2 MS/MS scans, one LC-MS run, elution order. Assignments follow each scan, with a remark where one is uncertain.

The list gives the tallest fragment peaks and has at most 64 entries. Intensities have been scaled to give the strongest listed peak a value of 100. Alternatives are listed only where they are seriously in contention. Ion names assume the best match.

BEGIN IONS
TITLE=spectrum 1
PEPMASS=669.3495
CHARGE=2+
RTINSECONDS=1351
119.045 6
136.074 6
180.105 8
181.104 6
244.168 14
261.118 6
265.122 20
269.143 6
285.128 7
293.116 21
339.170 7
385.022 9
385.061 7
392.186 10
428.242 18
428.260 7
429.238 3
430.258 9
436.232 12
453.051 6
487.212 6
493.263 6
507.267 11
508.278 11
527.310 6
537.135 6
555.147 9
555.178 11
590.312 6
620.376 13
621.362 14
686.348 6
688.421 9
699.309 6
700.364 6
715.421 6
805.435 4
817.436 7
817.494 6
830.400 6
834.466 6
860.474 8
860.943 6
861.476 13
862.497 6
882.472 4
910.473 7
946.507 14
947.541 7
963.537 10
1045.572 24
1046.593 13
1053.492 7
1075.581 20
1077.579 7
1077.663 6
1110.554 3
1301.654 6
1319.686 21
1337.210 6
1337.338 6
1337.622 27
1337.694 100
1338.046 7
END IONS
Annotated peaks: 136.074 (immonium Y) | 265.122 (a2) | 293.116 (b2) | 392.186 (b3) | 688.421 (y6) | 946.507 (y8) | 1045.572 (y9)
Assignment: YEVEETEVVIK, 40%
Measured neutral mass: 1336.684 Da

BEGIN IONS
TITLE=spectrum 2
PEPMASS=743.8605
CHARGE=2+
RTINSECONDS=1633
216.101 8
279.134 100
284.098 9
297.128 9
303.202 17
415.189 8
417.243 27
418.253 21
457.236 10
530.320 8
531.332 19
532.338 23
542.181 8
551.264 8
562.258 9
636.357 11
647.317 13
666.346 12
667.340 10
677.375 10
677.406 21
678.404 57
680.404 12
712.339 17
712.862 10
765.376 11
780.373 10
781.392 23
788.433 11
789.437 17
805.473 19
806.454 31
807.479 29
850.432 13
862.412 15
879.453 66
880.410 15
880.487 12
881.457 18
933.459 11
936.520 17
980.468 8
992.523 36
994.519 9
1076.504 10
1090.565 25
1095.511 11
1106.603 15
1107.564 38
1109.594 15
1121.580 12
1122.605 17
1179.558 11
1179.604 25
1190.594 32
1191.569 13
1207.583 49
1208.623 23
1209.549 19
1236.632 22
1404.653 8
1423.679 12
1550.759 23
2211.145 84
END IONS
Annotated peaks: -
Assignment: unknown
Measured neutral mass: 1485.706 Da

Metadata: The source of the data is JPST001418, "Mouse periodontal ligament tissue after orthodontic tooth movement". This sample is of Mus musculus origin. The study profiles the extracellular matrix proteome of mouse molar periodontal ligament and how it changes under mechanical loading. Orthodontic tooth movement was induced with a coil spring for 14 days, the contralateral molar served as control, and the mesial (compression) and distal (tension) sides of the ligament were laser-microdissected and analysed separately. Sample conditions: strain: C57BL/6J; material: periodontal ligament, mesial side (compression); treatment: orthodontic tooth movement (Ni-Ti coil spring, 25 gf); time: 14 days. The digest was prepared with trypsin. Instrument: TripleTOF 5600.